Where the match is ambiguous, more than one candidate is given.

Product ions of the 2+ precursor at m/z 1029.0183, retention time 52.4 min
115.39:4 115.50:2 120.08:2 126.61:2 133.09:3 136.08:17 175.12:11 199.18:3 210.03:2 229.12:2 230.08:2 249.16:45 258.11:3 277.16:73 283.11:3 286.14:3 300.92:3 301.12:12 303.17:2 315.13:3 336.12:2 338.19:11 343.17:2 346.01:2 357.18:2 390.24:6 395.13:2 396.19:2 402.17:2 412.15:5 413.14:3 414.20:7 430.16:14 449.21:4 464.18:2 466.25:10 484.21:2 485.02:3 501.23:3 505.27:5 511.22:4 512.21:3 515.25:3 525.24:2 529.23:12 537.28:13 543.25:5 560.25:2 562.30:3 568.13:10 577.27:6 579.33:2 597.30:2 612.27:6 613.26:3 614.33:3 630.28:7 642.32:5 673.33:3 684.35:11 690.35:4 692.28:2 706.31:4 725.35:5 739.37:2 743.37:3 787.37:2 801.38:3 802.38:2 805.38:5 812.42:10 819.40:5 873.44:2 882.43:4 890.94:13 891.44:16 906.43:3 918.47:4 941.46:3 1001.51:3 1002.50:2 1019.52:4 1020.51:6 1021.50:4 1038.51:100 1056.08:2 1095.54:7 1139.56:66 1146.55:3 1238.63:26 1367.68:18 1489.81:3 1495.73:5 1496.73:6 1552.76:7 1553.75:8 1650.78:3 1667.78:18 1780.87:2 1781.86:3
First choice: YLIN(deam)GQEVTPEQFAQYR (confidence 99%)
Elemental formula: C93H137N23O30
Mass error: +15.5 ppm
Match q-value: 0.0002
Measured neutral mass: 2056.022 Da
Residues the ladder does not order: Y1-L2
Explained peaks:
* 1038.51 = y8
* 277.16 = b2
* 1139.56 = y9
* 249.16 = a2
* 1238.63 = y10
* 1667.78 = y14
* 1367.68 = y11
* 136.08 = Y immonium
* 891.44 = y15++ M+1
* 430.16 = internal N(deam)GQE
* 537.28 = y4
* 890.94 = y15++
* 301.12 = internal N(deam)GQ
* 684.35 = y5
* 175.12 = y1
* 338.19 = y2
* 812.42 = y6
* 466.25 = y3
* 414.20 = internal IN(deam)GQ
* 1552.76 = y13
* 1496.73 = y12 M+1
* 390.24 = b3
* 1020.51 = prec-NH3++
* 1495.73 = y12
* 819.40 = b7
* 505.27 = b4
* 1019.52 = b9
* 690.35 = b6
* 918.47 = b8
* 882.43 = y15-NH3++
* 1001.51 = b9-H2O
* 258.11 = internal QE
* 315.13 = internal GQE
* 1781.86 = y15 M+1
* 673.33 = b6-NH3
* 801.38 = b7-H2O
* 941.46 = y7
* 286.14 = internal IN(deam)G
* 562.30 = b5
* 357.18 = internal QEV
* 1002.50 = b9-NH3
* 802.38 = b7-NH3
* 229.12 = internal IN(deam)
* 739.37 = y12-H2O++
* 120.08 = F immonium
* 1780.87 = y15

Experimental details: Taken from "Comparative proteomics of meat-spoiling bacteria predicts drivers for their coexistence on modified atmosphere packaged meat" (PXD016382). Recorded for this sample: material: bacterial cells; medium: meat simulation medium; time: exponential growth phase. Protease: trypsin. The mass spectrometer used was Q Exactive HF-X, with HCD as the fragmentation method.